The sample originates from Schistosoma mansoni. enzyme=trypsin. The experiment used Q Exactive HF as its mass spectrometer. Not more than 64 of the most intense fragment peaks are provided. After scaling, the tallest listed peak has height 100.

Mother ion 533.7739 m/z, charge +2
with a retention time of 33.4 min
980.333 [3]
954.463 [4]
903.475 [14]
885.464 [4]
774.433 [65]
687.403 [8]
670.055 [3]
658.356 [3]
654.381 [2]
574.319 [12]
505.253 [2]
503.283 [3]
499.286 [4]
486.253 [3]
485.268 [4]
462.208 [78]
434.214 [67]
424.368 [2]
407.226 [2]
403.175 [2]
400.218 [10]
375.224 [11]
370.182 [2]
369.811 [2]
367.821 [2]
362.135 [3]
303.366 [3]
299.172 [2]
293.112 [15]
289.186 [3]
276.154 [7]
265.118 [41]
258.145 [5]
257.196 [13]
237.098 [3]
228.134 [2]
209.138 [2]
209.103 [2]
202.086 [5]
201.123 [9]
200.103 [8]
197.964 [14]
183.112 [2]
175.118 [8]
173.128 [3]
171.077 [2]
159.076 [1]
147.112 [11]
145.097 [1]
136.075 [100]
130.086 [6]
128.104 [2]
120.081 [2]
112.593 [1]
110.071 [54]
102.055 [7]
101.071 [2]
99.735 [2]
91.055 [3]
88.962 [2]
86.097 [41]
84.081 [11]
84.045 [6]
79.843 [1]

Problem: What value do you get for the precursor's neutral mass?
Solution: M = (m/z − 1.00728) × 2 = 1065.533 Da.

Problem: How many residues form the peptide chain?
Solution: 9 amino acid residues.

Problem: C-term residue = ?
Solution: Lysine (K).

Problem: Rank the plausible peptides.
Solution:
1. YESLAQVEK (near certain, 99%)

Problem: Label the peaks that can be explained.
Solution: Imm-E-18 = 84.045, Imm-K-17 = 84.081, Imm-L/I = 86.097, Imm-Q = 101.071, Imm-E = 102.055, y1-17 = 130.086, Imm-Y = 136.075, y1 = 147.112, int. SL-28 = 173.128, int. SL-18 = 183.112, int. AQ = 200.103, int. SL = 201.123, int. QV = 228.134, y2-18 = 258.145, a2 = 265.118, y2 = 276.154, b2 = 293.112, int. AQV = 299.172, b3-18 = 362.135, y3 = 375.224, int. SLAQ = 400.218, y4-18 = 485.268, y4-17 = 486.253, y4 = 503.283, y5 = 574.319, y6 = 687.403, y7 = 774.433, y8-18 = 885.464, y8 = 903.475

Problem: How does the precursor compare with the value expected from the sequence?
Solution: Using the theoretical m/z of 533.7744, one obtains an error of -0.9 ppm.

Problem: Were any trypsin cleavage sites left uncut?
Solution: No, none.